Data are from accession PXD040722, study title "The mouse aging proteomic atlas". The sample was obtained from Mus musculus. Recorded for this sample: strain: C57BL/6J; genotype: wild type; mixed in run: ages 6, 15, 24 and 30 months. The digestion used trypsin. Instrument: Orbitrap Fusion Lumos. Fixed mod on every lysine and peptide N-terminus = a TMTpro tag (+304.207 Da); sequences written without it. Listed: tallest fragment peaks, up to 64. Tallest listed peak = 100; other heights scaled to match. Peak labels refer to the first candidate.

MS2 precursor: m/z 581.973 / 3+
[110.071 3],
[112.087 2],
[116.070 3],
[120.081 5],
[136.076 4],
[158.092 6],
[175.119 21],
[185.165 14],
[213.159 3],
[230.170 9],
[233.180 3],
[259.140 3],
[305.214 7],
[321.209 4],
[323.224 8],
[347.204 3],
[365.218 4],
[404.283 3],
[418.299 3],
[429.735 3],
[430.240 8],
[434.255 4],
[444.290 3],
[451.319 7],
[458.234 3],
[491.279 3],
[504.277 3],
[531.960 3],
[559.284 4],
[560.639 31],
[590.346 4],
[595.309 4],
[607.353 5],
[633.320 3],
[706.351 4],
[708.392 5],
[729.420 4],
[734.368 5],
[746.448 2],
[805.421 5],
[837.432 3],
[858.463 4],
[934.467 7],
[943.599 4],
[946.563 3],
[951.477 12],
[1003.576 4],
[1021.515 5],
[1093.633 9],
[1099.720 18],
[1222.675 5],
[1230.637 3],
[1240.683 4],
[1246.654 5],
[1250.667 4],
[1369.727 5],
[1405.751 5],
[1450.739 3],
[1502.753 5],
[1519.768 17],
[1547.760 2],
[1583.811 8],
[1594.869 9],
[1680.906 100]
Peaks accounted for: 560.639 is parent-CH4SO(3+); 175.119 is y1; 430.240 is y4-CH4SO; 305.214 is cleaved tag; 934.467 is y8-CH4SO; 158.092 is y1-NH3; 1246.654 is y11-CH4SO; 1222.675 is a8; 120.081 is imm F; 805.421 is y7-CH4SO; 858.463 is b5-NH3; 706.351 is y6-CH4SO; 559.284 is y5-CH4SO; 1250.667 is b8; 365.218 is b4-NH3(2+); 729.420 is b4-NH3; 434.255 is b1; 590.346 is b3; 259.140 is y2-NH3; 347.204 is y3; 491.279 is b2; 429.735 is b5-NH3(2+); 1450.739 is b10-H2O; 746.448 is b4; 112.087 is imm R-NH3
Proposed peptide: EGVREVFEM[Oxidation]ATR
Probability correct: 99%
Modifications: oxidation on M9
Chemical formula: C68[13C]7H123N19[15N]2O24S
Theoretical neutral mass: 1742.8946 Da
Intensity explained: 33%
Protein's organism: Mus musculus
Residues the ladder does not order: E5-E8, A10-T11